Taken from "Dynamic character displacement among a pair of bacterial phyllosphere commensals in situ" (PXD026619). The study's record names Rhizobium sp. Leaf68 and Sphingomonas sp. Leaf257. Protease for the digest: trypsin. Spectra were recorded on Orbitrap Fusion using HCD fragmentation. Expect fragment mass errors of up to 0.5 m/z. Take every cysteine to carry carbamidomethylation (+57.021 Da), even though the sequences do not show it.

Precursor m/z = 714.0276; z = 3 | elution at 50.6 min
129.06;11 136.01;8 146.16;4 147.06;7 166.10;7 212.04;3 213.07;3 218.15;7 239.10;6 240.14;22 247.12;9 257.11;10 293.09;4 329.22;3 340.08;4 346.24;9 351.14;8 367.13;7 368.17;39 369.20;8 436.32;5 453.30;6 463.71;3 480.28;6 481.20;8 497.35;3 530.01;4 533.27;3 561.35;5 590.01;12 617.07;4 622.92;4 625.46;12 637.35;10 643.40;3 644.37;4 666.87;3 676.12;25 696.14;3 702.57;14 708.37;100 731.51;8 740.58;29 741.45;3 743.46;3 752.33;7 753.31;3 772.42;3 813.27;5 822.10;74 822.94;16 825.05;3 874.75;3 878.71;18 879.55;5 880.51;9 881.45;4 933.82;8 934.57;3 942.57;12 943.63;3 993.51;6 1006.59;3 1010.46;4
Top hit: QQQIYETAGGALKDYQQAK (almost certain, 99%)
Modified residues: none; Formula: C93H146N26O32; Error: +0.6 ppm; Explained intensity: 74%; Bonds covered: 15 of 18; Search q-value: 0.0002; Precursor neutral mass: 2139.061 Da; Residues whose order the peaks leave open: G10-A11, K13-D14, Y15-Q16
What each peak is:
147.06: y(1)
218.15: y(2)
346.24: y(3)
637.35: y(5)
880.51: y(7)
993.51: y(8)
561.35: y(10)^2+
590.01: y(11)^2+
625.46: y(12)^2+
676.12: y(13)^2+
740.58: y(14)^2+
822.10: y(15)^2+
878.71: y(16)^2+
942.57: y(17)^2+
1006.59: y(18)^2+
257.11: b(2)
329.22: y(3)-NH3
731.51: y(14)-H2O^2+
239.10: b(2)-H2O
240.14: b(2)-NH3
368.17: b(3)-NH3
480.28: b(4)-H2O
643.40: b(5)-H2O
644.37: b(5)-NH3
772.42: b(6)-H2O
129.06: y(1)-H2O or b(2)^2+
933.82: y(17)-H2O^2+ or y(17)-NH3^2+
708.37: precursor-H2O^3+
136.01: imm Y
369.20: b(3)-NH3 13C
881.45: y(7) 13C